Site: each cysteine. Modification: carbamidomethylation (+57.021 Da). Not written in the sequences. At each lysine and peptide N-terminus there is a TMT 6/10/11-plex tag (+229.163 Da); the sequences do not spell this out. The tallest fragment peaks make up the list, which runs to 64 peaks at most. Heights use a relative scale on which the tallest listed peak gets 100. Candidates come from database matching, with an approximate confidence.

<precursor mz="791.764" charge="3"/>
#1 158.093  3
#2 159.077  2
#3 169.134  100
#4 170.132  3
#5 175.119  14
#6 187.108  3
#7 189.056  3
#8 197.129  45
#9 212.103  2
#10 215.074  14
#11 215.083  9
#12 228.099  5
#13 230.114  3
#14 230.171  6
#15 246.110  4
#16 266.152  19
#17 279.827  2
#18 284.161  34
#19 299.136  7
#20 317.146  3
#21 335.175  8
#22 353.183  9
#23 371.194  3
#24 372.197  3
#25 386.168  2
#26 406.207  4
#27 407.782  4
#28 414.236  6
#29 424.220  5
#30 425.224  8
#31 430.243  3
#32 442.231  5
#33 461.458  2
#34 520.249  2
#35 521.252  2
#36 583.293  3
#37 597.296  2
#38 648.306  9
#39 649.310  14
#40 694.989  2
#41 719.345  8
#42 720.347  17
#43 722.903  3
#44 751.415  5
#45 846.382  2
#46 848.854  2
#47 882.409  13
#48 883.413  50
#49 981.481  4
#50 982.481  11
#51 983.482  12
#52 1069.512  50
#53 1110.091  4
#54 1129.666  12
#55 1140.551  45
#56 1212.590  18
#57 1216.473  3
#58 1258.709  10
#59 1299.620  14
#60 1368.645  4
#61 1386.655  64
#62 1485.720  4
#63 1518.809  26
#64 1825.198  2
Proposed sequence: KVQAEDEANGLQTTPASR [probable]
Matched intensity: 9%
Protein: CAP-Gly domain-containing linker protein 1 (CLIP1, P30622)
Protein's organism: Homo sapiens
Order taken from the database: K1-Q3, A4-D6, A8-T13, P15-S17
Marked peaks:
- y5²⁺, 266.152
- y1, 175.119
- b6, 1129.666
- b7, 1258.709
- intact tag, 230.171
- b3²⁺, 407.782
- y1-NH3, 158.093
- y4, 430.243

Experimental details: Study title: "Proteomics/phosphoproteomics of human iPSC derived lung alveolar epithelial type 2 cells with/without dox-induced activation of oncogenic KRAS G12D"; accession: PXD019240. The specimen is from Homo sapiens. Sample details: strain: iPSC line with NKX2-1 GFP and SFTPC tdTomato reporters; material: iPSC-derived alveolar epithelial type 2 cells; genotype: doxycycline-inducible KRAS G12D in AAVS1; extract: whole proteome; tmt mix: doxycycline vs vehicle. Digestion: trypsin. The mass spectrometer was Q Exactive HF-X. These are deconvoluted peaks, so an ion of higher charge, the precursor included, can appear at its 1+ m/z.